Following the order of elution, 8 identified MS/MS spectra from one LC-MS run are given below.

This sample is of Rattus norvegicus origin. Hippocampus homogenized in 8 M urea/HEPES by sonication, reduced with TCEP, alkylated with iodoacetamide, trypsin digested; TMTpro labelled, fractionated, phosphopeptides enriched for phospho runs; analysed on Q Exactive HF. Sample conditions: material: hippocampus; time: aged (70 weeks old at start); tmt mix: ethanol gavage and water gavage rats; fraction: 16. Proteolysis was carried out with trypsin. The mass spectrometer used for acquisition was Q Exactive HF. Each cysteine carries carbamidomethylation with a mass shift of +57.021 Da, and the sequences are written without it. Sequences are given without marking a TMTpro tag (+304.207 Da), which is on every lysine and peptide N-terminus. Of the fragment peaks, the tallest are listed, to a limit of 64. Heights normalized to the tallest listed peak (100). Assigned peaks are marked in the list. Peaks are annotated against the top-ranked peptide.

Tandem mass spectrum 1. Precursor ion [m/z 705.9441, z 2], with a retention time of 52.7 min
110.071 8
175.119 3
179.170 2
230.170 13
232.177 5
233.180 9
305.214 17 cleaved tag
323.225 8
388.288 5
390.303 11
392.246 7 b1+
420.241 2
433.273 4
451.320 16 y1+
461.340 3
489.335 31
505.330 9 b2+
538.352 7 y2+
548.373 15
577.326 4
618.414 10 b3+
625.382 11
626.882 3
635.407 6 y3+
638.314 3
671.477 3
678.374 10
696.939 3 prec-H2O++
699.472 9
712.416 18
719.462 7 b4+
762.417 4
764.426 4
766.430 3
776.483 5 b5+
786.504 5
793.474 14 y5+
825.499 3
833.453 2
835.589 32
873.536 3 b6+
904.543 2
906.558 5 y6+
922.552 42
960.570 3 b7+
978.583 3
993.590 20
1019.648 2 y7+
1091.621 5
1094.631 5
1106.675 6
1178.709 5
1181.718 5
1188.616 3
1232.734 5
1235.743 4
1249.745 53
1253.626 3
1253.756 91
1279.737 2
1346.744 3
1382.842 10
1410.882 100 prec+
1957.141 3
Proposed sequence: SLITGPSK - probable, 90%
Molecular formula: C51[13C]14H113N11[15N]4O18 | Neutral mass: 1409.874 Da

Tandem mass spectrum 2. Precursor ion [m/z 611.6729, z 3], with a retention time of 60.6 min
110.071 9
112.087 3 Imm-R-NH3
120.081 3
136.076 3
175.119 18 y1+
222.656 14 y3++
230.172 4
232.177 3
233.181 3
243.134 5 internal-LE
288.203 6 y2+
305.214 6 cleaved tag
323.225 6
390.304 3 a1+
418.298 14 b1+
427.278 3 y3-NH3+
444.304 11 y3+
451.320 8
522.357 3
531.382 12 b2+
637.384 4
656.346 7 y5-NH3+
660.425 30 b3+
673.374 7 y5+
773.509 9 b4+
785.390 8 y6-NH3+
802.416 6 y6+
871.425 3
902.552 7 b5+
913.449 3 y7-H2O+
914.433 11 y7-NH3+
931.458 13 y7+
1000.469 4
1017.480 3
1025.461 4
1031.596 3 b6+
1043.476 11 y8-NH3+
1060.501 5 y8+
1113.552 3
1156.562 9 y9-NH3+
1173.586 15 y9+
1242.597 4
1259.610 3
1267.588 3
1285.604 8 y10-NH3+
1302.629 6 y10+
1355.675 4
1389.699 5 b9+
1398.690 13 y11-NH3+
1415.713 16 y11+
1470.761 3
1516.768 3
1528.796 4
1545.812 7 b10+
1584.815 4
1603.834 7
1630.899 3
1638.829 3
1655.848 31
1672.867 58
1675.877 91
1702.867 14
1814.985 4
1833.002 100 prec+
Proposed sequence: ILELEEENDRLR - confident, 99%
Molecular formula: C72[13C]7H134N20[15N]2O27 | Neutral mass: 1831.997 Da

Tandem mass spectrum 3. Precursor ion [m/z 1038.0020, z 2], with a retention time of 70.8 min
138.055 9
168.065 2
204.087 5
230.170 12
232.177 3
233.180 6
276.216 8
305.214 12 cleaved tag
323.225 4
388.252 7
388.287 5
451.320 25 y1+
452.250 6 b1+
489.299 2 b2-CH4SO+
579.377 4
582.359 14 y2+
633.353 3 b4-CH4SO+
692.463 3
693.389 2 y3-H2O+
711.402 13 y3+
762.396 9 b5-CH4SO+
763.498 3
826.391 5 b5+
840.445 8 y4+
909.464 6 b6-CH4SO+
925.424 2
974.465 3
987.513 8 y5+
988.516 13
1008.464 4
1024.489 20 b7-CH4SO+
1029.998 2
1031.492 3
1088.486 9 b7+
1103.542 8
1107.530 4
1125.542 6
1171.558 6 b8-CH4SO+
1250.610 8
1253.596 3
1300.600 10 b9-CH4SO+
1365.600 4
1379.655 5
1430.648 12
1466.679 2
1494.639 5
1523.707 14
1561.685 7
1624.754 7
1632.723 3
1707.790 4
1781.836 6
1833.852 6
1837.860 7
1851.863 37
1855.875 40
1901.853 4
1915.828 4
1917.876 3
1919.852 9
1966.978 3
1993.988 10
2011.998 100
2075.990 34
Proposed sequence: M[Oxidation]TGSEFDFEEMK - probable, 90%
Molecular formula: C78[13C]14H141N15[15N]4O30S2 | Neutral mass: 2073.989 Da

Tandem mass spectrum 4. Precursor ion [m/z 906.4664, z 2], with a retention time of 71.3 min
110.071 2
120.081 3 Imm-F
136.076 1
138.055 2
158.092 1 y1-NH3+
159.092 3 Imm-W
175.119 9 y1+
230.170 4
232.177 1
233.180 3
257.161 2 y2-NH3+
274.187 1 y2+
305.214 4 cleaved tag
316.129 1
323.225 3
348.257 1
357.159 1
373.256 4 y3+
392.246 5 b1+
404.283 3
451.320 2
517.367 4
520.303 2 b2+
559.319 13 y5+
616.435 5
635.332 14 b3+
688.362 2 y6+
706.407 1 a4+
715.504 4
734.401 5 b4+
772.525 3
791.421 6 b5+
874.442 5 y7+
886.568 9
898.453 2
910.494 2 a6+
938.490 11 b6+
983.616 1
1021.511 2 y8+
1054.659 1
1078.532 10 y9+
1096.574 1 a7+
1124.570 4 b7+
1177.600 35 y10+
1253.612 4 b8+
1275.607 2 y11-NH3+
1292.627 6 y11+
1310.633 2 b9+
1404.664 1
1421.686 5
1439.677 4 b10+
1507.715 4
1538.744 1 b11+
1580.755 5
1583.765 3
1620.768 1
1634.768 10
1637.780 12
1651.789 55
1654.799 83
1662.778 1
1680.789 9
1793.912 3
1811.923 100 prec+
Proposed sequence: SQDVGFWEGEVVR - confident, 99%
Molecular formula: C75[13C]7H123N19[15N]2O25 | Neutral mass: 1810.918 Da

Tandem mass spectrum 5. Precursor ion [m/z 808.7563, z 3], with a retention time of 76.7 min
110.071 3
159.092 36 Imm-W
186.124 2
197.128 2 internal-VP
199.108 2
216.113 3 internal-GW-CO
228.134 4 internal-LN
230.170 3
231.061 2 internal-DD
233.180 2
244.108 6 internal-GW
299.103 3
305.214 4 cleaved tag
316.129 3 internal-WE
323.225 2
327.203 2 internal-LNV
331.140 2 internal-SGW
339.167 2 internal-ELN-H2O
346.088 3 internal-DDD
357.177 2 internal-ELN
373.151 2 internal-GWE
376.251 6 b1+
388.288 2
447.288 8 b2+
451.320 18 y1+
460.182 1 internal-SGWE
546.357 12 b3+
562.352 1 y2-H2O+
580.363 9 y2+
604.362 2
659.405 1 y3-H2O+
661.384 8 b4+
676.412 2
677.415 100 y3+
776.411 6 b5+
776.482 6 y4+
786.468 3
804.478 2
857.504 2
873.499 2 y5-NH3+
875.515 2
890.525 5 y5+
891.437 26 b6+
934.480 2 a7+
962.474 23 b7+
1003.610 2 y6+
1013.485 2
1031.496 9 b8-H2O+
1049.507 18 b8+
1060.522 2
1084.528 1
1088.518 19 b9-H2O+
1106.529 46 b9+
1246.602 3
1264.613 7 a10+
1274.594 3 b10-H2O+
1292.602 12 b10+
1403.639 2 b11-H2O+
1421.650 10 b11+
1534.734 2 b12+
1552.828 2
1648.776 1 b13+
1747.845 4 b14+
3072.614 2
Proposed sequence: AAVDDDASGWELNVPEK - confident, 99%
Molecular formula: C94[13C]14H168N22[15N]4O36 | Neutral mass: 2423.247 Da

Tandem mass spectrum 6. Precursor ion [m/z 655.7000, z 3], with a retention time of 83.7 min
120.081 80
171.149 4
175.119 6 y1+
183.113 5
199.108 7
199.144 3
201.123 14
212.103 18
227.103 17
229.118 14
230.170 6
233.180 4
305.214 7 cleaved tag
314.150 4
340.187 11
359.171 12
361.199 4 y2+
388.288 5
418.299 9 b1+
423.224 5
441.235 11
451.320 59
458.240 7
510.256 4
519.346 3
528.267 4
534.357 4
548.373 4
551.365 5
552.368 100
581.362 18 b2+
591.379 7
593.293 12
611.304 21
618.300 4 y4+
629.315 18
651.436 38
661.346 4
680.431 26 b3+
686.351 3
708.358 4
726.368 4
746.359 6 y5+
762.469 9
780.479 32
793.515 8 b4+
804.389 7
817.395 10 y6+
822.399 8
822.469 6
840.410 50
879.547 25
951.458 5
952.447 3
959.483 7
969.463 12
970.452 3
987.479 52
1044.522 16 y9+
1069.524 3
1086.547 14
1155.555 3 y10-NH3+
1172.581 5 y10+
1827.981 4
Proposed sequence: LYVLQGGLAQQEWR - probable, 90%
Molecular formula: C84[13C]7H142N22[15N]2O24 | Neutral mass: 1964.078 Da

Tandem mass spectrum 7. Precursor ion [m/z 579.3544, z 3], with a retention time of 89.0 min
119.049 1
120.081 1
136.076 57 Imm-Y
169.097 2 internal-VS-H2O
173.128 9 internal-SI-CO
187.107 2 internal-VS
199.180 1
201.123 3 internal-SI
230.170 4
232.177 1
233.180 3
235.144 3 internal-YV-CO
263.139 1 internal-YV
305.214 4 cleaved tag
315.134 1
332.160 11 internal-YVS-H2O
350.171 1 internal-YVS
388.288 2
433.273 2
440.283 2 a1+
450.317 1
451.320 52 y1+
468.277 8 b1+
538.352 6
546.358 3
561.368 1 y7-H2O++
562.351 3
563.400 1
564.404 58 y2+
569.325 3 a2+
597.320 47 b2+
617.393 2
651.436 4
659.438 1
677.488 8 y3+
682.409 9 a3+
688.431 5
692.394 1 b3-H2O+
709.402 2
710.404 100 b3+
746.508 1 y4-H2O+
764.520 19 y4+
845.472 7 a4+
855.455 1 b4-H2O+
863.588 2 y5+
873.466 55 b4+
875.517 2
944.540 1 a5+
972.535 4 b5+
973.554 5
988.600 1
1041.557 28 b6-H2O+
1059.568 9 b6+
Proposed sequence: YEIYVSILK - confident, 99%
Molecular formula: C71[13C]14H136N12[15N]4O21 | Neutral mass: 1735.041 Da

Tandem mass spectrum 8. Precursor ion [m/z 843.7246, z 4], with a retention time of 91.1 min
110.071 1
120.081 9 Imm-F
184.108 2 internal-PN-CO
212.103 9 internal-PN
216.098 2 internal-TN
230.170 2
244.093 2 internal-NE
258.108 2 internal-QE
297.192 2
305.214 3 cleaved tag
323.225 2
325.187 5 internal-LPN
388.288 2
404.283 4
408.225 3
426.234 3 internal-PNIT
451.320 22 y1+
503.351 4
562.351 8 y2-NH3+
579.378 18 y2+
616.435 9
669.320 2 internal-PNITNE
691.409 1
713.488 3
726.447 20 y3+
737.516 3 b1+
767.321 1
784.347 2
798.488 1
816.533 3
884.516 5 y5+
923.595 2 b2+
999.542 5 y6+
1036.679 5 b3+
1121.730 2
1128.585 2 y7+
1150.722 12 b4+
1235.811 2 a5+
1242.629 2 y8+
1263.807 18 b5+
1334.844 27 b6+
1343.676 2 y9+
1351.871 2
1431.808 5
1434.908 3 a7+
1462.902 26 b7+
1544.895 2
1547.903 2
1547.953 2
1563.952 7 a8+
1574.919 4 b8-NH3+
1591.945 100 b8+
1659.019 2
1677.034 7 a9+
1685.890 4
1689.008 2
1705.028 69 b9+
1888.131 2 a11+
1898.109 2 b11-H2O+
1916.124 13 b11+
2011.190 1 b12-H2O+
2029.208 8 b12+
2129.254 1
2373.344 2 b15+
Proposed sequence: KWLNLAQELPNITNEDSAFQK - confident, 99%
Molecular formula: C134[13C]21H246N32[15N]6O44 | Neutral mass: 3370.869 Da